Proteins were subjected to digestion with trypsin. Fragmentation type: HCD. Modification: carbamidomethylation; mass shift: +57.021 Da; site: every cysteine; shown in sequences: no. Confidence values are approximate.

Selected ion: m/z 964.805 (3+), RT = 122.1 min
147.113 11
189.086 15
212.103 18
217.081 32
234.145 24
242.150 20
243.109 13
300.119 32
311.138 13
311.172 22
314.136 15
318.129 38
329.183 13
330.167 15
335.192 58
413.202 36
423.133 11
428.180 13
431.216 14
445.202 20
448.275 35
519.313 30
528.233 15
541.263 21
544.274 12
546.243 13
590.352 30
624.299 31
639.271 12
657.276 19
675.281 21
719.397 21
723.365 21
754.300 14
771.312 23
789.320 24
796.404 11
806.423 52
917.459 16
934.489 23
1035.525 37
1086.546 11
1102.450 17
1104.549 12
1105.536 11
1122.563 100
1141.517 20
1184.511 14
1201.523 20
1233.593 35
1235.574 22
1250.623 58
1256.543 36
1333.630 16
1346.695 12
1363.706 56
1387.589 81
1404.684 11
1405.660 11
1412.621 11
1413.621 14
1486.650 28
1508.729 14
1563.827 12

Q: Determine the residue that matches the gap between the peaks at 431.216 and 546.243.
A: A difference of 115.027 is observed; it matches aspartate (D), residue mass 115.027.

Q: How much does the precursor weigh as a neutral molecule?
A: It is 2891.393 Da, since (m/z − 1.00728) × 3 gives that value.

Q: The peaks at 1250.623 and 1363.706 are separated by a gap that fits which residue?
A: gap=113.083; residue=leucine or isoleucine (L/I); residue mass=113.084

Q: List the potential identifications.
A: SETLDENPSEVQTVLQSTQSEAALTSK
P(correct): 0.99
Runners-up: none in contention

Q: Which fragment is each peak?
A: 147.113 -> y1, 189.086 -> a2, 212.103 -> int(NP), 217.081 -> b2, 234.145 -> y2, 242.150 -> int(LQ), 300.119 -> b3-H2O, 311.172 -> int(VQT-H2O), 314.136 -> int(PSE), 318.129 -> b3, 329.183 -> int(VQT), 330.167 -> int(TLD), 335.192 -> y3, 413.202 -> b4-H2O, 428.180 -> int(ENPS), 431.216 -> b4, 445.202 -> int(QSTQ), 448.275 -> y4, 519.313 -> y5, 528.233 -> b5-H2O, 541.263 -> int(PSEVQ), 546.243 -> b5, 590.352 -> y6, 657.276 -> b6-H2O, 675.281 -> b6, 719.397 -> y7, 771.312 -> b7-H2O, 789.320 -> b7, 806.423 -> y8, 917.459 -> y9-NH3, 934.489 -> y9, 1035.525 -> y10, 1102.450 -> b10, 1104.549 -> y11-H2O, 1105.536 -> y11-NH3, 1122.563 -> y11, 1184.511 -> b11-NH3, 1201.523 -> b11, 1233.593 -> y12-NH3, 1250.623 -> y12, 1346.695 -> y13-NH3, 1363.706 -> y13, 1412.621 -> b13-H2O, 1413.621 -> b13-H2O M+1, 1563.827 -> y15

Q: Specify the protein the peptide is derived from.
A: Outer membrane protein beta-barrel domain-containing protein (B9G79_17760, A0A1Z3NCU7, Bdellovibrio bacteriovorus), residues 89 to 115.

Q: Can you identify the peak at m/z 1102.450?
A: The peak at m/z 1102.450 is the ion b10, which here means the first 10 residues (SETLDENPSE), charge 1+.

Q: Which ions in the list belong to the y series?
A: y1, y2, y3, y4, y5, y6, y7, y8, y9, y10, y11, y12, y13 and y15.

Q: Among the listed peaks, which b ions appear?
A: b2, b3, b4, b5, b6, b7, b10 and b11.